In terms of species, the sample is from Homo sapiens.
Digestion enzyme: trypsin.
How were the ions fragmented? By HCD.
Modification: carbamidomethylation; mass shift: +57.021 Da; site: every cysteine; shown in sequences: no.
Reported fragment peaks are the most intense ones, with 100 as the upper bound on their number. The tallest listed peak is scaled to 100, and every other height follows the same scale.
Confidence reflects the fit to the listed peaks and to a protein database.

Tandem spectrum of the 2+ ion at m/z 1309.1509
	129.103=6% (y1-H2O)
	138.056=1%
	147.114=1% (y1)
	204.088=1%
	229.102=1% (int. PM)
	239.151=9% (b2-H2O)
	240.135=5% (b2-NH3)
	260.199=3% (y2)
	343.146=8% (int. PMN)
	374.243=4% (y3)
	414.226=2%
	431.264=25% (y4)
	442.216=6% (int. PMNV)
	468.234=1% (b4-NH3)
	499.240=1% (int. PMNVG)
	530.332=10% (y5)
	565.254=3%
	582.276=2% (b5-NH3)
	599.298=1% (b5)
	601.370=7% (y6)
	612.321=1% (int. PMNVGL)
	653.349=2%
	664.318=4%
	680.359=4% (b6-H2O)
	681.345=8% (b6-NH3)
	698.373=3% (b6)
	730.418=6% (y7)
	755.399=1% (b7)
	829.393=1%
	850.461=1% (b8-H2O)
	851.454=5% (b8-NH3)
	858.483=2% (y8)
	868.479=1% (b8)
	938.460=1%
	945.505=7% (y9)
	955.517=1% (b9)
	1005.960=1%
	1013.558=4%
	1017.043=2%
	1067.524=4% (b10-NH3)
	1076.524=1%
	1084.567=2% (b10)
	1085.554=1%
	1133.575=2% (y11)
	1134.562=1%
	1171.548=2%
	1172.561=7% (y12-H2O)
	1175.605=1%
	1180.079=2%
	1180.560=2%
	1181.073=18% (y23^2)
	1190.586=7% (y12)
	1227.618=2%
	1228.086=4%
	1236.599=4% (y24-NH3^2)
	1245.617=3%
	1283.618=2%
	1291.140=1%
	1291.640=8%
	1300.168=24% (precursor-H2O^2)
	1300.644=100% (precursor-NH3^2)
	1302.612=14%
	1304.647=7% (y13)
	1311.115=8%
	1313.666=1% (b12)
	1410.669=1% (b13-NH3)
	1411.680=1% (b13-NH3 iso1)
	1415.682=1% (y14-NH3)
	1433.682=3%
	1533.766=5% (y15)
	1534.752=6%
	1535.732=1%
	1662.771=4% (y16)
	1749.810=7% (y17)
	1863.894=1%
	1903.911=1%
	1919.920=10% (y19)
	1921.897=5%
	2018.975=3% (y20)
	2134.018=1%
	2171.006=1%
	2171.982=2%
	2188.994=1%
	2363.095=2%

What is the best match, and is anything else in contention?
  QKPMNVGLSETQNGGMSQEAVGNIK	0.99

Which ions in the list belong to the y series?
y1, y2, y3, y4, y5, y6, y7, y8, y9, y11, y12, y13, y15, y16, y17, y19, y20 and y23.

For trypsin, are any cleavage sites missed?
Zero missed sites.

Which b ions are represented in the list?
b5, b6, b7, b8, b9, b10 and b12.

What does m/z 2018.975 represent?
The peak at m/z 2018.975 comes from y20, that is, the last 20 residues (VGLSETQNGGMSQEAVGNIK), charge 1+.